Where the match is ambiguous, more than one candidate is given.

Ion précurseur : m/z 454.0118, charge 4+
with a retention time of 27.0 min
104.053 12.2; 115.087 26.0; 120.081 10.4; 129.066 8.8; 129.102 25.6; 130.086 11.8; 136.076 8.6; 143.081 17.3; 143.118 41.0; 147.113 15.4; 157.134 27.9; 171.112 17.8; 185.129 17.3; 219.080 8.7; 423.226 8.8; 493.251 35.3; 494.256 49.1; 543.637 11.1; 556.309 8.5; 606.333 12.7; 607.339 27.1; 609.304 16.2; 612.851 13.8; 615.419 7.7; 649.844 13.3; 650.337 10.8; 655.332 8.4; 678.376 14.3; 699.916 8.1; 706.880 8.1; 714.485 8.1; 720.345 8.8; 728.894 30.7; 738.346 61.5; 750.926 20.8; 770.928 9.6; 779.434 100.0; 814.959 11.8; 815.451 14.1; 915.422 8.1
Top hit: IAAGCGRPLMEVNKLIK
Chance of being right: 90%
Runners-up: none close
Molecular formula: C79H141N23O21S2; Error: +3.7 ppm; Matched intensity: 36%; Backbone bonds with an ion: 6 of 16; Protein match: Signal recognition particle protein (ffh, B2UPS9); Location: 400-416; Protein's organism: Akkermansia muciniphila; Order not fixed by the main ion series: I1-A2, C5-E11, N13-I16
Peak labels: immonium M 104.053, y1-H2O 129.102, y1-NH3 130.086, y1 147.113, a2 157.134, b2 185.129, y15+++ 543.637, b16+++ 556.309, y5 615.419, y6 714.485, y13++ 750.926, y14++ 779.434, y15++ 814.959

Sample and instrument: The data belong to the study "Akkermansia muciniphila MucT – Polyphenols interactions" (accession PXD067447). The material is from Akkermansia muciniphila ATCC BAA-835. Proteins were digested with trypsin. Recorded with HCD fragmentation (instrument: Orbitrap Exploris 480).